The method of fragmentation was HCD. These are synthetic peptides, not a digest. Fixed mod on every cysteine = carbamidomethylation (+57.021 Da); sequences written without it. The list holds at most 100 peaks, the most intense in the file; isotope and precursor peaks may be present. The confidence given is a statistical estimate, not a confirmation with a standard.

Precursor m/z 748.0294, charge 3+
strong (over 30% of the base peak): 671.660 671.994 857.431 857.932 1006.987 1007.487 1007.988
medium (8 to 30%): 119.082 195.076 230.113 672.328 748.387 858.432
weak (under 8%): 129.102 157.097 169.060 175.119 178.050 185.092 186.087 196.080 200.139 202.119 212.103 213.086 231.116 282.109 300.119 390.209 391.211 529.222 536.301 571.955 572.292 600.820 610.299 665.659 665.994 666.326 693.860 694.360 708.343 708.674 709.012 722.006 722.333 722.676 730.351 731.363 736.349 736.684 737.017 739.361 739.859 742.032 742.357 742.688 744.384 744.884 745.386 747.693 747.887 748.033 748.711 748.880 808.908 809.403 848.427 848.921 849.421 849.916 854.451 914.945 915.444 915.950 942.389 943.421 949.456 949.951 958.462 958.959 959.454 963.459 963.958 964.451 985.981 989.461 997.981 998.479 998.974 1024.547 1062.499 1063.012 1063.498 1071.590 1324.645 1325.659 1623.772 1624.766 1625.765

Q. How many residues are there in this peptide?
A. 19 residues.

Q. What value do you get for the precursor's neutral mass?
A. The expression (m/z − 1.00728) × 3 evaluates to 2241.066 Da.

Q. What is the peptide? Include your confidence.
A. TQPSDPETWESLPRLDSQR
Match confidence: 0.99

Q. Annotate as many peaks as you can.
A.
m/z 175.119: y1
m/z 390.209: y3
m/z 1071.590: y9
m/z 536.301: y9++
m/z 600.820: y10++
m/z 693.860: y11++
m/z 744.384: y12++
m/z 808.908: y13++
m/z 857.431: y14++
m/z 914.945: y15++
m/z 958.462: y16++
m/z 1006.987: y17++
m/z 671.660: y17+++
m/z 230.113: b2
m/z 529.222: b5
m/z 1624.766: b14
m/z 854.451: y7-NH3
m/z 848.427: y14-H2O++
m/z 949.456: y16-H2O++
m/z 997.981: y17-H2O++
m/z 998.479: y17-NH3++
m/z 1062.499: y18-NH3++
m/z 212.103: b2-H2O
m/z 213.086: b2-NH3
m/z 202.119: a2
m/z 742.032: p-H2O+++
m/z 742.357: p-NH3+++
m/z 748.033: p+++
m/z 157.097: internal PS-CO
m/z 185.092: internal PS
m/z 282.109: internal PSD-H2O
m/z 300.119: internal PSD
m/z 231.116: b2 13C
m/z 391.211: y3 13C
m/z 671.994: y17+++ 13C
m/z 672.328: y17+++ 13C2
m/z 694.360: y11++ 13C
m/z 742.688: p-NH3+++ 13C
m/z 744.884: y12++ 13C
m/z 745.386: y12++ 13C2
m/z 809.403: y13++ 13C
m/z 857.932: y14++ 13C
m/z 858.432: y14++ 13C2
m/z 915.444: y15++ 13C
m/z 915.950: y15++ 13C2
m/z 949.951: y16-H2O++ 13C
m/z 958.959: y16++ 13C
m/z 959.454: y16++ 13C2
m/z 998.974: y17-NH3++ 13C
m/z 1007.487: y17++ 13C
m/z 1007.988: y17++ 13C2
m/z 1625.765: b14 13C